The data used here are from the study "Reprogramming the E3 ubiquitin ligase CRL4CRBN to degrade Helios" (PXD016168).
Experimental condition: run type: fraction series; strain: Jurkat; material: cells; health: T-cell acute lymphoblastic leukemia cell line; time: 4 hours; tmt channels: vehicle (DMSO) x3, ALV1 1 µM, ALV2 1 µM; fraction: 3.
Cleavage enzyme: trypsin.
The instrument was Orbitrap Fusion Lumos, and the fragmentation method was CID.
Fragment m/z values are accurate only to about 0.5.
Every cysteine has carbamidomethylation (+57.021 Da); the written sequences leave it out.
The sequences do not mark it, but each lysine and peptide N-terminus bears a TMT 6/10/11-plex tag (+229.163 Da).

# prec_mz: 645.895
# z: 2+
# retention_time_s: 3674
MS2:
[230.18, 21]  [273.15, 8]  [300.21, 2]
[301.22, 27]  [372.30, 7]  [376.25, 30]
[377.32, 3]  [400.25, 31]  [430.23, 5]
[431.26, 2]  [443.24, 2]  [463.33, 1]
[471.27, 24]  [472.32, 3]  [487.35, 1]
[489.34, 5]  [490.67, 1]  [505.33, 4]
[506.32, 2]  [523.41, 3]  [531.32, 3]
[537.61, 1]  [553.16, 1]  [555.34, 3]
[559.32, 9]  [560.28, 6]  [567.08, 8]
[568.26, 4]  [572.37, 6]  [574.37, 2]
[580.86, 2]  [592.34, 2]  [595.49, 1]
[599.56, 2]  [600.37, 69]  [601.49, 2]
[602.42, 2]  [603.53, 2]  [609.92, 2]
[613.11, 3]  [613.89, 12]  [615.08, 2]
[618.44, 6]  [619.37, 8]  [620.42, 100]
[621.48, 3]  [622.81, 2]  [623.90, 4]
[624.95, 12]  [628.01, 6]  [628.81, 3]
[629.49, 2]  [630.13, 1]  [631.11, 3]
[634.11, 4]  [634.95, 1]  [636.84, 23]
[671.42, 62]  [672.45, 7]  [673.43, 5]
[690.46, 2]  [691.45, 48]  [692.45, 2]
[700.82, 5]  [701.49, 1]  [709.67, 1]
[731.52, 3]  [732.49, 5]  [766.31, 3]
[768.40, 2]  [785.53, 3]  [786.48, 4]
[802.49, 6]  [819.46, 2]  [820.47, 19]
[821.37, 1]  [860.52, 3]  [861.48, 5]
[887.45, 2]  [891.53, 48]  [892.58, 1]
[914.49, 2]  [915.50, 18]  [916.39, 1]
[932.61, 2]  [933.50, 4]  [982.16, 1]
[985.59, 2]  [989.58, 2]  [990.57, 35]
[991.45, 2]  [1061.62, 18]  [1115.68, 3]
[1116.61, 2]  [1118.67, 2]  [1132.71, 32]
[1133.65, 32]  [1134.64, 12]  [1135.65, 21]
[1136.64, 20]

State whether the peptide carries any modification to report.
No, nothing to report.

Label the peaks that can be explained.
376.25 y1, 523.41 y2, 620.42 y3, 691.45 y4, 820.47 y5, 891.53 y6, 990.57 y7, 301.22 b1, 400.25 b2, 471.27 b3, 600.37 b4, 671.42 b5, 768.40 b6, 915.50 b7, 505.33 y2-H2O, 802.49 y5-H2O, 273.15 a1, 372.30 a2, 443.24 a3, 572.37 a4, 636.84 precursor-H2O++, 377.32 y1 M+1, 472.32 b3 M+1, 601.49 b4 M+1, 621.48 y3 M+1, 672.45 b5 M+1, 692.45 y4 M+1, 821.37 y5 M+1, 892.58 y6 M+1, 916.39 b7 M+1, 991.45 y7 M+1

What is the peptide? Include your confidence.
AVAEAPFK [99%]